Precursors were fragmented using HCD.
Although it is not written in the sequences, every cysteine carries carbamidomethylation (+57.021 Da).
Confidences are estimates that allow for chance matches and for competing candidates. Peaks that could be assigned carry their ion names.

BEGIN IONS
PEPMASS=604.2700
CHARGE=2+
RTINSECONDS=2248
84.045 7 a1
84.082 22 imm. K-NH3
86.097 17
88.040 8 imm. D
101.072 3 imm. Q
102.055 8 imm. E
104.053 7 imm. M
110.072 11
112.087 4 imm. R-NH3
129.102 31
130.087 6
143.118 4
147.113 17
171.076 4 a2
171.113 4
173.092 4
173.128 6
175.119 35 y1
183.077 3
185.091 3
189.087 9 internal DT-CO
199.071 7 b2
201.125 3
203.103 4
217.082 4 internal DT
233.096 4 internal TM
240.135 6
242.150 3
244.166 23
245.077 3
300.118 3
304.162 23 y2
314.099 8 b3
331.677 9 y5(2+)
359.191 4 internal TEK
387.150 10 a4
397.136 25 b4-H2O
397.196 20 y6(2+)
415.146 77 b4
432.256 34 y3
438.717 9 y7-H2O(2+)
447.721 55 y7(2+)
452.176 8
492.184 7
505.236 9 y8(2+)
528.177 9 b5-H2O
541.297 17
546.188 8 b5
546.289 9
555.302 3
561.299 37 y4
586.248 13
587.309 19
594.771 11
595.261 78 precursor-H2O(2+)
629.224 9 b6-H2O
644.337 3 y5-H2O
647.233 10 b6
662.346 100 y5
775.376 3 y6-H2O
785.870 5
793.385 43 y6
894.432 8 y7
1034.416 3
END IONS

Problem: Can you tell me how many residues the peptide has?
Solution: Residues: 10.

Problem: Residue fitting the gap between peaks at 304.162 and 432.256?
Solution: The difference is 128.094, which corresponds to lysine (K), residue mass 128.095.

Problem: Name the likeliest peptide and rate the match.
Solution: (pyro)-QSDTMTEKER
Certainty: confident

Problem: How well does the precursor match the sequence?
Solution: Calculated m/z 604.2666 implies an error of +5.6 ppm.

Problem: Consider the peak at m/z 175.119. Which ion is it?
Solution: m/z 175.119 = y1; the last residue (R), charge 1+.